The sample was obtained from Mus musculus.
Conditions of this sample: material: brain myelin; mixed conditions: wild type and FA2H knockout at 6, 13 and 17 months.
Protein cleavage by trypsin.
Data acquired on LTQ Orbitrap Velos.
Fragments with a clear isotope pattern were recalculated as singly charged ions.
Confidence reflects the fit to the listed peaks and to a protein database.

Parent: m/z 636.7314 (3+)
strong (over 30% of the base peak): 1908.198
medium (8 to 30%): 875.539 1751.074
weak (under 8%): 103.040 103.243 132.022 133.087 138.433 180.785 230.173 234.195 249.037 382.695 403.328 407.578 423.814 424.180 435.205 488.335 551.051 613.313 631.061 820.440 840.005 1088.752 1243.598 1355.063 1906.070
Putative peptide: (tmt)-SLFQDLELK(tmt)K(tmt) - 0.90
Elemental formula: C80[13C]12H153N16[15N]3O23 | Monoisotopic mass: 1907.1700 Da | Precursor error: +1.2 ppm | Share of listed intensity explained: 9% | Backbone bonds with an ion: 3 of 9 | From protein: Glutamate receptor 2 (Gria2, P23819) | Location: 194-203 | Protein's organism: Mus musculus | Measured neutral mass: 1907.172 Da | Residues the ladder does not order: S1-D5, L8-K10
Labelled peaks: 423.814 [y3++]; 488.335 [y4++]; 631.061 [precursor-NH3+++]; 820.440 [b5+]; 1088.752 [y5+]